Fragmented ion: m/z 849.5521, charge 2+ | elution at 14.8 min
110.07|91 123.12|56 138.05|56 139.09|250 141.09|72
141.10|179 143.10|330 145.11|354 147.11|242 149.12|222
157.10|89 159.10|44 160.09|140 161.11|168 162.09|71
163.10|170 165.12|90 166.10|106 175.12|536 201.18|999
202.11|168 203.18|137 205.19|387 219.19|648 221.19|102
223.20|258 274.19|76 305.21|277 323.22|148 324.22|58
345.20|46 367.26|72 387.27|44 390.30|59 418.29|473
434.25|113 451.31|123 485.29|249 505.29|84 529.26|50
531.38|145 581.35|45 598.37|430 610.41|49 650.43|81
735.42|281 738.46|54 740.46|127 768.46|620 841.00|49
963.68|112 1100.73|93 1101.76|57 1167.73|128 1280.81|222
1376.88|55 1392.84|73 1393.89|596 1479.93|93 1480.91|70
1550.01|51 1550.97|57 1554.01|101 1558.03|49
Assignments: 175.12 y1+ +R, 274.19 y2+ +V, 387.27 y3+ +I, 598.37 y5+ +PN, 735.42 y6+ +H, 1167.73 y7+ +K(+304.21), 1280.81 y8+ +L, 418.29 b1+ +(+304.21)-L, 531.38 b2+ +L, 963.68 b3+ +K(+304.21), 1100.73 b4+ +H, 581.35 y5-NH3+, 390.30 a1+, 110.07 H immonium, 305.21 intact tag
Peptide matches:
1. (+304.21)-LLK(+304.21)HPNIVR (firm, 99%)
PTMs: an iTRAQ 8-plex tag on the N-terminus and an iTRAQ 8-plex tag on K3 | Mass error: -1.7 ppm | Explained intensity: 26% | Cleavages seen: 7 of 8 | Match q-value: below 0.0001

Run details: The sample was obtained from Acanthochromis polyacanthus. Conditions of this sample: material: whole brain; time: juvenile, 5 weeks old; extract: protein, tryptic peptides, SCX fractionated; mixed channels: control and elevated CO2 (short-term, long-term, inter-generational) for sensitive and tolerant parental phenotypes. The protease used was trypsin. Spectra were acquired on Q Exactive HF.